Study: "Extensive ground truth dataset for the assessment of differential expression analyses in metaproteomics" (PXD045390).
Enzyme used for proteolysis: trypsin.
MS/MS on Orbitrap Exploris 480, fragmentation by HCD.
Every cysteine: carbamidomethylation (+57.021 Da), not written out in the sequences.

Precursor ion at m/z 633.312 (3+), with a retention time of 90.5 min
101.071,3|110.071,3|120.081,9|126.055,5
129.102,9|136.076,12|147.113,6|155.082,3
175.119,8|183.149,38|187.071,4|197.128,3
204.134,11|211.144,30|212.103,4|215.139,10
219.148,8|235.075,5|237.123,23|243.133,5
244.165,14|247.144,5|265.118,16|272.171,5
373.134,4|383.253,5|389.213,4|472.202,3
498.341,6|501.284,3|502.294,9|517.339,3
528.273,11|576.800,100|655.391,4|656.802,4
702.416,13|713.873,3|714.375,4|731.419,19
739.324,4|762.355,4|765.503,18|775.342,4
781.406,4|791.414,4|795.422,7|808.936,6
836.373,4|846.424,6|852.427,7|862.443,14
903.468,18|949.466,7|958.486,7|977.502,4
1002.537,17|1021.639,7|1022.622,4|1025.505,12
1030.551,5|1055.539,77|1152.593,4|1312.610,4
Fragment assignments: y7 (765.503) | y1 (175.119) | y4 (498.341) | y7(2+) (383.253) | y2 (272.171) | y14(2+) 13C (714.375) | b2 (187.071) | y14(2+) (713.873) | b5 (472.202)
ID: ADVDAPSGSEGM[Oxidation]PGIIIPR
P(correct): 0.90
Modified residues: oxidation on M12; Formula: C80H132N22O29S; Monoisotopic mass: 1896.9251 Da; Cleavages seen: 6 of 18
Probably mixed in: IPPYYDSLIGK (2+), giving y1 (147.113) | y2 (204.134) | b2 (211.144) | y5 (517.339) | y7 (795.422) | b8 (949.466) | y8 (958.486) | y9 (1055.539) | y10 (1152.593)